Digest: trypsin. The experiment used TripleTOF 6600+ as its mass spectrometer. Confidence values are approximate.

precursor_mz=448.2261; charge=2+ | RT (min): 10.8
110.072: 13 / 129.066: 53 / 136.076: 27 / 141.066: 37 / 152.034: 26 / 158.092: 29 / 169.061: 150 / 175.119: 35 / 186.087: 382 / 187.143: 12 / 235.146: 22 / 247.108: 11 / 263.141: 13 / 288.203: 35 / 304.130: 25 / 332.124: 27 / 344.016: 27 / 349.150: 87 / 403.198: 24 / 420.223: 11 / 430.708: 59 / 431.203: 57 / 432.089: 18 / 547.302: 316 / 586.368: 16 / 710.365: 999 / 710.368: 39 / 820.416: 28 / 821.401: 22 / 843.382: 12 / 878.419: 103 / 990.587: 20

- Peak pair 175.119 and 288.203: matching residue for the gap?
  Taking the difference yields 113.084, in agreement with leucine or isoleucine (L/I), residue mass 113.084.

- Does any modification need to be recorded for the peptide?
  Yes, the peptide bears carbamidomethylation on C5.

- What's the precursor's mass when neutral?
  894.438 Da = 2 × (m/z − 1.00728).

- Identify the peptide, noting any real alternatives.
  GQYVC(cam)IR [0.95]

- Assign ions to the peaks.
  710.365 y5; 186.087 b2; 547.302 y4; 169.061 b2-17; 349.150 b3; 431.203 y3-17; 288.203 y2; 175.119 y1; 158.092 a2; 332.124 b3-17; 136.076 imm. Y; 821.401 y6-17; 235.146 int(YV-28); 263.141 int(YV)

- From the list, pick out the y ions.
  y1, y2, y4 and y5.